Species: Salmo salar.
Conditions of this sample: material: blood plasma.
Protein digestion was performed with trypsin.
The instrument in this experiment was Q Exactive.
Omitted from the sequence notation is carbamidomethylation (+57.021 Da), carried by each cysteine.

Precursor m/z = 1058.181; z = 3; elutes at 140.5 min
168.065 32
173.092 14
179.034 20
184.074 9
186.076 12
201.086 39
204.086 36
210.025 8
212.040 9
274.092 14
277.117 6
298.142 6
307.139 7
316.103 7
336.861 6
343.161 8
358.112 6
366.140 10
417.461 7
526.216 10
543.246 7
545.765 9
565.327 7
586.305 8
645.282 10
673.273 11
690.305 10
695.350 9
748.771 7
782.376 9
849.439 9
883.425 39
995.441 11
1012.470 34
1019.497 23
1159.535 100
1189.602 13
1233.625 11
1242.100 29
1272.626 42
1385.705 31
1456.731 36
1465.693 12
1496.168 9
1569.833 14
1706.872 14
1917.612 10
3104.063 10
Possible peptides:
#1 AEIDNFFETNGVEHLALIFETSNSYVGR	strong, 90%
Mods: none
Chemical formula: C142H210N36O47
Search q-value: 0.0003
Source protein: Sulfhydryl oxidase (LOC106584316, A0A1S3PBL0)
Organism: Salmo salar
Observed mass: 3171.521 Da
Ions assigned: 1159.54 (y10); 1272.63 (y11); 883.43 (y8); 201.09 (b2); 1456.73 (y13); 1012.47 (y9); 1385.71 (y12); 1242.10 (y22++); 1706.87 (y15); 1569.83 (y14); 173.09 (a2); 673.27 (b6-NH3); 995.44 (y9-NH3); 1233.63 (y22-NH3++); 526.22 (b5-NH3); 690.31 (b6); 782.38 (y7); 695.35 (y6); 343.16 (internal IDN); 543.25 (b5); 277.12 (internal FE)